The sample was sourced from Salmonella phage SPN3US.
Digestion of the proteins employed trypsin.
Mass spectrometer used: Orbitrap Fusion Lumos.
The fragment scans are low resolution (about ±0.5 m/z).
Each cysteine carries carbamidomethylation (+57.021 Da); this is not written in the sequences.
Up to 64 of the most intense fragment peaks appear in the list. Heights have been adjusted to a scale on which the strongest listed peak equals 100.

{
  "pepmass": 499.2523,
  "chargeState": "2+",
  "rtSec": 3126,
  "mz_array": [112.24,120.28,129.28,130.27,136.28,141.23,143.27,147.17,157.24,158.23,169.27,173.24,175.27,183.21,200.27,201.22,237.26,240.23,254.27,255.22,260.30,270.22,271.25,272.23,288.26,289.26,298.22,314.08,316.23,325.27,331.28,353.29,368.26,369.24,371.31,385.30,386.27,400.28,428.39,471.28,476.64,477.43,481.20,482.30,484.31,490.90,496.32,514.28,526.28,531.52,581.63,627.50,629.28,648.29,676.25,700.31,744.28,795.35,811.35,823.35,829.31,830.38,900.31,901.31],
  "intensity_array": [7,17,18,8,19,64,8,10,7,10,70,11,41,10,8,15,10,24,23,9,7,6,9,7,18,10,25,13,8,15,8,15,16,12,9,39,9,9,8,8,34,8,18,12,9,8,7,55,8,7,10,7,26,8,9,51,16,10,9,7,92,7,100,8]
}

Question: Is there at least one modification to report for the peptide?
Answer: The answer is no.

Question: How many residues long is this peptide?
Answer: 9 residues in total.

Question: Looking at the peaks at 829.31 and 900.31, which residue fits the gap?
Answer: Gap: 71.00 | Match: alanine (A) | Residue mass: 71.04

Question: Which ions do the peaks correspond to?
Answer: 141.23 a2, 157.24 y1-H2O, 158.23 y1-NH3, 169.27 b2, 175.27 y1, 271.25 y2-NH3, 288.26 y2, 298.22 b3, 368.26 y3-NH3, 385.30 y3, 386.27 y3 M+1, 484.31 b5, 496.32 y4-H2O, 514.28 y4, 629.28 y5, 700.31 y6, 811.35 y7-H2O, 823.35 b8, 829.31 y7, 830.38 y7 M+1, 900.31 y8, 901.31 y8 M+1

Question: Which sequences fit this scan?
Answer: PAEADEPLR 99%

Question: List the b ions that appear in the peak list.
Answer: b2, b3, b5 and b8.

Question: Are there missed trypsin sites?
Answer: No missed cleavages.

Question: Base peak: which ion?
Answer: The ion y8 gives the peak at m/z 900.31; it corresponds to the last 8 residues (AEADEPLR), charge 1+.